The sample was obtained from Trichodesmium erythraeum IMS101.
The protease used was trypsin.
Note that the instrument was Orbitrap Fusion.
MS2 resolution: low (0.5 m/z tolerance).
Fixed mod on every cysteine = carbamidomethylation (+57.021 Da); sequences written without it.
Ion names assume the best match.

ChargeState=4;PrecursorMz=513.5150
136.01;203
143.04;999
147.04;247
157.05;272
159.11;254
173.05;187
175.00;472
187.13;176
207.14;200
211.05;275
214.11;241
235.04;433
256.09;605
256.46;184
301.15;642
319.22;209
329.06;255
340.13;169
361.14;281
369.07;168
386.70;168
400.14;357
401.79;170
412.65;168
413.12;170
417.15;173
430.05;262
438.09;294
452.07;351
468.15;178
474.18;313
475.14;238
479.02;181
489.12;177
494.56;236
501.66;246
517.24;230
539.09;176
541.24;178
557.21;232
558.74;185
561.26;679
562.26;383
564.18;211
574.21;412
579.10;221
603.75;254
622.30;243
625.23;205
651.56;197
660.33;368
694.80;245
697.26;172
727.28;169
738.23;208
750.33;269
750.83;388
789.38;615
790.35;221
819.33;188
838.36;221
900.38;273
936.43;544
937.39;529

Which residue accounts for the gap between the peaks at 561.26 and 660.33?
The spacing of 99.07 matches valine (V), whose residue mass is 99.07.

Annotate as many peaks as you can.
175.00 [y1 +R], 361.14 [y3 +SV], 474.18 [y4 +L], 561.26 [y5 +S], 660.33 [y6 +V], 789.38 [y7 +E], 936.43 [y8 +F], 750.83 [y13^2+], 819.33 [y14^2+ +H], 187.13 [b2 +VS], 501.66 [b9^2+], 558.74 [b10^2+ +L], 157.05 [y1-H2O], 256.09 [y2-H2O], 159.11 [a2], 790.35 [y7 isotope]

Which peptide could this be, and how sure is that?
VSMPHPESHLFEVSLSVR - 0.99

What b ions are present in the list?
b2, b9 and b10.

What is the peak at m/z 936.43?
At m/z 936.43: y8, corresponding to the last 8 residues (FEVSLSVR), charge 1+.

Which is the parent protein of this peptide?
Peptidase M61 (Tery_1038, Q117B4), residues 22 to 39.

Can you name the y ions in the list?
y1, y3, y4, y5, y6, y7, y8, y13 and y14.